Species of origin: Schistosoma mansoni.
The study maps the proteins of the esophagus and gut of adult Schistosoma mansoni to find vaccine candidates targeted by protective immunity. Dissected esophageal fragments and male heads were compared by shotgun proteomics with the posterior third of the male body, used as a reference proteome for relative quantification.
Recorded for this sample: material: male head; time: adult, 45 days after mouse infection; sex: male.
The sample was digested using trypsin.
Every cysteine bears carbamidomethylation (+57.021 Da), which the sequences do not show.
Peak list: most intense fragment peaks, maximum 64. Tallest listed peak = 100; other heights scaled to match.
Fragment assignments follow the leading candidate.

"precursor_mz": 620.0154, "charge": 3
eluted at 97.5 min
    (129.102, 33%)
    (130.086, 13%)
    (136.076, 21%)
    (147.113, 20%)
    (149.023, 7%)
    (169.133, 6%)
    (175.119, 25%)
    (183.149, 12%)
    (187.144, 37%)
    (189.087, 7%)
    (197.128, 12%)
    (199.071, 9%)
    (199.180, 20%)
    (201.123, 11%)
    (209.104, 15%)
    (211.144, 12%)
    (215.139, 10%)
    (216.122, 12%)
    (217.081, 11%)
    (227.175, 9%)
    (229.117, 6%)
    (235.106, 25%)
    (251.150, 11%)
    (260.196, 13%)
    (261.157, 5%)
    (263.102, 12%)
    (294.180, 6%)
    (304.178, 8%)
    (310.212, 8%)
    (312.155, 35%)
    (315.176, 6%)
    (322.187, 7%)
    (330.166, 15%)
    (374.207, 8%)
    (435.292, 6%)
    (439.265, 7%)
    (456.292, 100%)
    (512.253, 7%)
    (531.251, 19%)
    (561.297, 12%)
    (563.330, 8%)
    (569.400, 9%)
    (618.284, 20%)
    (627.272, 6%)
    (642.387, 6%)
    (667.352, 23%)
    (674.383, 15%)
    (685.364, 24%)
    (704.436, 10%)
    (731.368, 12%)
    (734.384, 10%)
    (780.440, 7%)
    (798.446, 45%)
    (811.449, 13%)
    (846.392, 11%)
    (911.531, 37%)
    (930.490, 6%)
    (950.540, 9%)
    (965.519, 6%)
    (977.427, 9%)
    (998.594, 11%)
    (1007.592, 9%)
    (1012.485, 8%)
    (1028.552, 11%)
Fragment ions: y1 175.12, y5 561.30, b6 667.35, y6 674.38, b7 780.44, y7 811.45, b9 950.54, y9 965.52
Putative peptide: GRPQLDIIGPHLISEGR (0.90)
PTMs: none
Calculated mass: 1857.0221 Da
Mass error: +1.2 ppm
Intensity explained: 12%
Cleavages seen: 8 of 16